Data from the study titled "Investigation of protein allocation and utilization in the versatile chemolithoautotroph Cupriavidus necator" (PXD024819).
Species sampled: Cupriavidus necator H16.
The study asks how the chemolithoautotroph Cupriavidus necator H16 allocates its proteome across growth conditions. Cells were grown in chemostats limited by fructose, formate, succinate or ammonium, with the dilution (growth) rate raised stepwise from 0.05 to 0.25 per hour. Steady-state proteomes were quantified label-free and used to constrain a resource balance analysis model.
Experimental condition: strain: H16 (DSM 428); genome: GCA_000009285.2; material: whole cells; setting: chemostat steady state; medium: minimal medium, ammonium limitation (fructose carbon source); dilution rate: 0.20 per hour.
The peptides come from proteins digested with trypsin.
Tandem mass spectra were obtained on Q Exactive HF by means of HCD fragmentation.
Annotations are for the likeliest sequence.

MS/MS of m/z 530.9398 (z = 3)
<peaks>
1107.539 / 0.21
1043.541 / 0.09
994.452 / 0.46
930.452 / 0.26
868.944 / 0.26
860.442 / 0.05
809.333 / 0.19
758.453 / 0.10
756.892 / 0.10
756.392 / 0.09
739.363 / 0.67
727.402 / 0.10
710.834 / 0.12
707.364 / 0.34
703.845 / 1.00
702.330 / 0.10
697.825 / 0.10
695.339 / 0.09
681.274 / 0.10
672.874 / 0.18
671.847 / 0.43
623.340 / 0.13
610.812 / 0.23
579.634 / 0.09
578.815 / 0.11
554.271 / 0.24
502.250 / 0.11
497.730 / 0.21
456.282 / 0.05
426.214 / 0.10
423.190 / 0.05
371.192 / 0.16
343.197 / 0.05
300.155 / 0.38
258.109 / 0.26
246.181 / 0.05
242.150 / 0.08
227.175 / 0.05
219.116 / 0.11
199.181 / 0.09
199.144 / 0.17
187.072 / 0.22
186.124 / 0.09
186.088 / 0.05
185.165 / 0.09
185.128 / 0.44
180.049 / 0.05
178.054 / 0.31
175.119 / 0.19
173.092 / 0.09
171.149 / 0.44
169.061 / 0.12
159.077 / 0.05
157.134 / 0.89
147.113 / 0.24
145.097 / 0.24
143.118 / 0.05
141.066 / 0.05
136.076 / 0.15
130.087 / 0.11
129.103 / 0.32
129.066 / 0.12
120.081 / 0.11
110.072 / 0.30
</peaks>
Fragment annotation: 147.113: y1, 423.190: y3, 681.274: y5, 809.333: y6, 994.452: y8, 497.730: y8^2, 1107.539: y9, 554.271: y9^2, 610.812: y10^2, 703.845: y12^2, 739.363: y13^2, 185.128: b2, 242.150: b3, 371.192: b4, 129.103: y1-H2O, 130.087: y1-NH3, 930.452: y8-CH4SO, 1043.541: y9-CH4SO, 578.815: y10-CH4SO^2, 671.847: y12-CH4SO^2, 695.339: y12-NH3^2, 707.364: y13-CH4SO^2, 157.134: a2, 343.197: a4, 129.066: int. AG, 159.077: int. GE-CO, 169.061: int. GE-H2O, 186.124: int. GK, 187.072: int. GE, 199.181: int. LL-CO, 227.175: int. LL, 258.109: int. QE, 300.155: int. GEL
Top hit: LAGELLGKQEEM(+15.99)EK
Assignment confidence: secure
Next best: none found
Elemental formula: C67H115N17O25S
Theoretical neutral mass: 1589.7971 Da
Backbone bonds with an ion: 10 of 13
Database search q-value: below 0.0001
Source protein: Outer membrane protein assembly factor BamA (bamA, Q0KA24)
Residues: 311-324
Precursor neutral mass: 1589.798 Da
Residues the ladder does not order: G7-K8, M12-E13